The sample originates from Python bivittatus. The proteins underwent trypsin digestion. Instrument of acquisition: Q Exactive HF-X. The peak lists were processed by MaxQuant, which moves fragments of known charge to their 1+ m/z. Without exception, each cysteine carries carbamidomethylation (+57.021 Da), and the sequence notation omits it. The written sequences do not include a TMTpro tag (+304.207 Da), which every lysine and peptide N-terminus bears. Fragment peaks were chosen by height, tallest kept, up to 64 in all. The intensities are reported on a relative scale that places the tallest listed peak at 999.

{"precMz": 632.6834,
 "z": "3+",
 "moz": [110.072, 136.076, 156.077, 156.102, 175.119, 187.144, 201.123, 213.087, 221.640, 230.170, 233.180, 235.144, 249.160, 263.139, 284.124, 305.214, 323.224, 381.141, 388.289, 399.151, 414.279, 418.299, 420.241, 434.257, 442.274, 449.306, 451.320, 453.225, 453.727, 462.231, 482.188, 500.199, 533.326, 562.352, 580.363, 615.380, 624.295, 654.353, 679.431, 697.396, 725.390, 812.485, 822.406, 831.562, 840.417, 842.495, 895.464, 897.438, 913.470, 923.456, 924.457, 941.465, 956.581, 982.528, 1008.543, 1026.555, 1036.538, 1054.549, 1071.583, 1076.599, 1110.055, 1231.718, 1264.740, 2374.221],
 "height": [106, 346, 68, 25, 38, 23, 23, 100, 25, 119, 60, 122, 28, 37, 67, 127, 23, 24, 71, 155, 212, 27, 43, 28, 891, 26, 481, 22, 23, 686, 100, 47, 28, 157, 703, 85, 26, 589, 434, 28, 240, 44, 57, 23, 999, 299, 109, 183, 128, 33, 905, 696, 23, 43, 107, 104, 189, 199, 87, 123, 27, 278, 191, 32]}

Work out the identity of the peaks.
[(110.072, "immonium H"), (136.076, "immonium Y"), (213.087, "internal PD"), (221.640, "b1^2"), (235.144, "internal YV-CO"), (263.139, "internal YV"), (284.124, "internal PDA"), (305.214, "cleaved tag"), (399.151, "internal PDAD"), (414.279, "a1"), (442.274, "b1"), (451.320, "y1"), (462.231, "b6-H2O^2"), (500.199, "internal PDADT"), (562.352, "y2-H2O"), (580.363, "y2"), (654.353, "b3"), (679.431, "y3"), (697.396, "a4"), (725.390, "b4"), (822.406, "b5-H2O"), (840.417, "b5"), (842.495, "y4"), (913.470, "a6"), (923.456, "b6-H2O"), (941.465, "b6"), (1026.555, "a7"), (1036.538, "b7-H2O"), (1054.549, "b7")]

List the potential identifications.
  HPDADTLYVEK: 0.99